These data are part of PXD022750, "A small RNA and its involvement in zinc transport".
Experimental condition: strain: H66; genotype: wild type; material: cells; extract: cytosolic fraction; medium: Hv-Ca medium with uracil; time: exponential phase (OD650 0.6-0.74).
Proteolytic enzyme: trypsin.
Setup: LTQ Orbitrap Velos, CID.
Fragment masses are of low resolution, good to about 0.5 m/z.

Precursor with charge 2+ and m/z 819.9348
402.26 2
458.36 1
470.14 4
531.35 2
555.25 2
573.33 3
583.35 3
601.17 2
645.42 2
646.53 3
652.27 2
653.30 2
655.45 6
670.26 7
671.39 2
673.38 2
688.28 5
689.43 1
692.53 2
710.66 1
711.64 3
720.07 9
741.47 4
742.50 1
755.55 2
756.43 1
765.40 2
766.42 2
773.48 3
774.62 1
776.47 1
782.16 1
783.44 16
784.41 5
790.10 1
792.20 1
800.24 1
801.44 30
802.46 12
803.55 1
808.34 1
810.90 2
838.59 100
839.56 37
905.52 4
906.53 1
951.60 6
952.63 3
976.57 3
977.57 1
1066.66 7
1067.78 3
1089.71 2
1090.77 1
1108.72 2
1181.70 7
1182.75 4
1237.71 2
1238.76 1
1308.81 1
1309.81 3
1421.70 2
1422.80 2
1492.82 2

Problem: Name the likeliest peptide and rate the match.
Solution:
#1 SIEQDDLPPLEALAK	very strong, 99%

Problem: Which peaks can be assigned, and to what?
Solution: 402.26: y4, 531.35: y5, 573.33: b5, 655.45: y12²⁺, 670.26: b6-H2O, 688.28: b6, 689.43: b6 iso1, 720.07: y13²⁺, 741.47: y7, 742.50: y7 iso1, 773.48: a7, 783.44: b7-H2O, 801.44: b7, 802.46: b7 iso1, 838.59: y8, 839.56: y8 iso1, 951.60: y9, 952.63: y9 iso1, 1066.66: y10, 1067.78: y10 iso1, 1181.70: y11, 1182.75: y11 iso1, 1237.71: b11, 1238.76: b11 iso1, 1309.81: y12, 1492.82: b14